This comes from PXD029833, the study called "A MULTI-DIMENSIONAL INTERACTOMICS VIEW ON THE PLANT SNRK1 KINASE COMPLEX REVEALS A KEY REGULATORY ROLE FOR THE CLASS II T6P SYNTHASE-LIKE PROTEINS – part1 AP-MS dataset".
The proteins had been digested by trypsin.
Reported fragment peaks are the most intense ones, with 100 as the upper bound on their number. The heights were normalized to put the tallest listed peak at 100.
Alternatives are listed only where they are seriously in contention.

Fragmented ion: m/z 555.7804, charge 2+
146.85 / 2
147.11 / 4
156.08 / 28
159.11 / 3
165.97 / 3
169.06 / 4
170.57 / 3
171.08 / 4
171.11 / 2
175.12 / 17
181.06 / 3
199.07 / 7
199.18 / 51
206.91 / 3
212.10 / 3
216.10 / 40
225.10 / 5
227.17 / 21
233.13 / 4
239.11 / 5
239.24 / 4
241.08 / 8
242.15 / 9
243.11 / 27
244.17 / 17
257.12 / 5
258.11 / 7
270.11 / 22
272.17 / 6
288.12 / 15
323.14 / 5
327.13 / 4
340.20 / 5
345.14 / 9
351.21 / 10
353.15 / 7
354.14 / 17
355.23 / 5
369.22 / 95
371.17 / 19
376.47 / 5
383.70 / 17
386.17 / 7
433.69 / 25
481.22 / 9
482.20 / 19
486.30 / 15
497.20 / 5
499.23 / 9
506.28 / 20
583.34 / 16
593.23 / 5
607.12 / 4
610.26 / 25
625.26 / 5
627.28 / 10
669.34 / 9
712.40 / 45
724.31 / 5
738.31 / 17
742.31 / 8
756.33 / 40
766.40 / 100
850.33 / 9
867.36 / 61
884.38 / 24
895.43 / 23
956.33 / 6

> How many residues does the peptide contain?
A total of 9 residues.

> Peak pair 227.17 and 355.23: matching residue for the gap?
gap=128.06; residue=glutamine (Q); residue mass=128.06

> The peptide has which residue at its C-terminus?
H = histidine.

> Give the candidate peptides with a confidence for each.
LLQEQQQSH [0.99]

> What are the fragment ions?
156.08 [y1], 199.18 [a2], 225.10 [y2-18], 227.17 [b2], 243.11 [y2], 353.15 [y3-18], 354.14 [y3-17], 355.23 [b3], 371.17 [y3], 386.17 [internal QEQ], 433.69 [y7-18^2+], 481.22 [y4-18], 482.20 [y4-17], 499.23 [y4], 610.26 [y5-17], 627.28 [y5], 738.31 [y6-18], 756.33 [y6], 867.36 [y7-17], 884.38 [y7]

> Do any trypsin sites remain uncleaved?
There are none.

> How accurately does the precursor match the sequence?
The calculated m/z comes out at 555.7805, for an error of -0.3 ppm.

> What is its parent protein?
GYF domain-containing protein (At1g24300, F4I983), residues 836 to 844; number of other genes with the same peptide: 10.